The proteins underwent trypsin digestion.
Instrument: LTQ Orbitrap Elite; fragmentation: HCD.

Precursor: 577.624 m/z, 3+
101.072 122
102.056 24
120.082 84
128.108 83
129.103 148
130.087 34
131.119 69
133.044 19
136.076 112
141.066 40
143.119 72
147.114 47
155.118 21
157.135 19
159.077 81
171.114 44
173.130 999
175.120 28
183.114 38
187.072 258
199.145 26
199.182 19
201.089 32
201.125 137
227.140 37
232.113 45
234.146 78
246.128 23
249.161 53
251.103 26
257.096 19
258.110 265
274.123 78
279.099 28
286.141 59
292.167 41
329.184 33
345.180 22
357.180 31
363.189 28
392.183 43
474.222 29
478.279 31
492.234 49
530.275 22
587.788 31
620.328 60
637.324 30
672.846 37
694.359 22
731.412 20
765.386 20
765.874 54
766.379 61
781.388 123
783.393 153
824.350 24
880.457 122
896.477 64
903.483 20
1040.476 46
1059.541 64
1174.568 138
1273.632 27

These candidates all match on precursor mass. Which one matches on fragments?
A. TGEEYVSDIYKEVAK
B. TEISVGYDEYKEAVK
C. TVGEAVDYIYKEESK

C: TVGEAVDYIYKEESK.

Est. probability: 0.99
Marked peaks:
m/z 147.11: y1
m/z 234.15: y2
m/z 363.19: y3
m/z 492.23: y4
m/z 620.33: y5
m/z 783.39: y6
m/z 896.48: y7
m/z 1059.54: y8
m/z 530.28: y8++
m/z 1174.57: y9
m/z 587.79: y9++
m/z 1273.63: y10
m/z 637.32: y10++
m/z 672.85: y11++
m/z 765.87: y13++
m/z 201.13: b2
m/z 129.10: y1-H2O
m/z 130.09: y1-NH3
m/z 345.18: y3-H2O
m/z 474.22: y4-H2O
m/z 765.39: y6-H2O
m/z 183.11: b2-H2O
m/z 173.13: a2
m/z 143.12: int(AV-CO)
m/z 159.08: int(GE-CO)
m/z 171.11: int(AV)
m/z 187.07: int(GE)
m/z 201.09: int(EA)
m/z 251.10: int(DY-CO)
m/z 258.11: int(GEA)
m/z 279.10: int(DY)
m/z 286.14: int(VGE)
m/z 292.17: int(YK)
m/z 357.18: int(VGEA)
m/z 392.18: int(DYI)
m/z 102.06: Imm-E
m/z 136.08: Imm-Y
m/z 766.38: y13++ isotope